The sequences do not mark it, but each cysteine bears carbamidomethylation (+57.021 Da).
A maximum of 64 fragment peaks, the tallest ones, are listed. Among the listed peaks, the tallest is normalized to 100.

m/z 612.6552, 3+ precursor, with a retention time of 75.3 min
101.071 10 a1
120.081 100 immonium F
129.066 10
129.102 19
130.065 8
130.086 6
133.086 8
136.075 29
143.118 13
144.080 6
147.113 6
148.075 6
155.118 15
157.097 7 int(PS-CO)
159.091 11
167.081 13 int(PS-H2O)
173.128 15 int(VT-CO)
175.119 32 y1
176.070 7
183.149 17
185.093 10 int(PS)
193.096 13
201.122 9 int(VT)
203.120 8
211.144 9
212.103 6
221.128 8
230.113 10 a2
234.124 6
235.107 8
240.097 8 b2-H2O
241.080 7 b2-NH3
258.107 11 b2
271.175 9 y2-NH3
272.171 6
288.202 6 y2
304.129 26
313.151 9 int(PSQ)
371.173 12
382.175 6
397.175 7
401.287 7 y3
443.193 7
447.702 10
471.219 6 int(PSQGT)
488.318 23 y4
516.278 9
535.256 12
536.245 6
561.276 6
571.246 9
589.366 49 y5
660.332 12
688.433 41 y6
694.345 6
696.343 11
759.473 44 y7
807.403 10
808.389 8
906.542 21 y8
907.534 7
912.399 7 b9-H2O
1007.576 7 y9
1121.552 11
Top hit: QEPSQGTTTFAVTSILR
Certainty: firm, 99%
Modifications: none | Chemical formula: C79H130N22O28 | Precursor mass error: +0.7 ppm | Matched intensity: 54% | Bonds covered: 10 of 16 | From protein: Immunoglobulin heavy constant alpha 1 (IGHA1, P01876) | Position in protein: 283-299 | Measured neutral mass: 1834.944 Da

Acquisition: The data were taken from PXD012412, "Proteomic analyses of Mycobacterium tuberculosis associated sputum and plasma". Species listed for the study: Mycobacterium tuberculosis and Homo sapiens. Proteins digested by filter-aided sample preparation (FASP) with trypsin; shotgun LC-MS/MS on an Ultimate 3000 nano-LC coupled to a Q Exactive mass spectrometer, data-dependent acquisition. Recorded for this sample: extract: FASP tryptic digest. For digestion, trypsin was used. MS/MS on Q Exactive, fragmentation by HCD.